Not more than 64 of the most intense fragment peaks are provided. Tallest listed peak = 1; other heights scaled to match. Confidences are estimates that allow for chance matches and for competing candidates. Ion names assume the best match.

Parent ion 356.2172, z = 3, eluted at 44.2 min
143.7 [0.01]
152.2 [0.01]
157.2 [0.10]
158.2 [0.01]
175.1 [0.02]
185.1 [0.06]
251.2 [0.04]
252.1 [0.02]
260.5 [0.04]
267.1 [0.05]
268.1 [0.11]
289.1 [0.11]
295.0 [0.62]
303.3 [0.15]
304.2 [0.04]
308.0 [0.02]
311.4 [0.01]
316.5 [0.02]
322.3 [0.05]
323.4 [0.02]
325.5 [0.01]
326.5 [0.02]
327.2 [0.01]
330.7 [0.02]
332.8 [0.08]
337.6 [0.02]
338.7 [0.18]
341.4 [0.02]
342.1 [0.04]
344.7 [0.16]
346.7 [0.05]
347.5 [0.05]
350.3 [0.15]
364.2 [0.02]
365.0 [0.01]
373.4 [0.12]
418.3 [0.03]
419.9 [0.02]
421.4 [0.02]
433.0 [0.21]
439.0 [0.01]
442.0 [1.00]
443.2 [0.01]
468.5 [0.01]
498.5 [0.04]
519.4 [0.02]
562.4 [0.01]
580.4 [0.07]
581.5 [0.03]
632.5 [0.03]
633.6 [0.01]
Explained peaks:
| m/z | ion |
|---|---|
| 157.2 | a2 or y1-H2O |
| 175.1 | y1 |
| 185.1 | b2 |
| 295.0 | y7 3+ |
| 303.3 | y2 |
| 322.3 | b3 |
| 332.8 | y8 3+ |
| 350.3 | prec-H2O 3+ |
| 373.4 | y6 2+ |
| 418.3 | y3 |
| 433.0 | y7-H2O 2+ |
| 442.0 | y7 2+ |
| 498.5 | y8 2+ |
| 519.4 | y4 |
| 632.5 | y5 |
| 633.6 | y5 M+1 |
Hits:
1. ALHLLTDKR: 0.99
Matched intensity: 67% | Bonds covered: 8 of 8 | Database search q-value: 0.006 | Protein's organism: Bacteroides thetaiotaomicron | Cleavage: one end was not made by the enzyme

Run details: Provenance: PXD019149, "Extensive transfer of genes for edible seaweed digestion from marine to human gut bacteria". Species: Bacteroides thetaiotaomicron. Recorded for this sample: strain: 3731. The peptides result from digestion with trypsin. The peptide ions were fragmented by CID; the mass spectrometer was LTQ Orbitrap Classic. Low-resolution MS/MS; allow 0.5 m/z on fragment masses.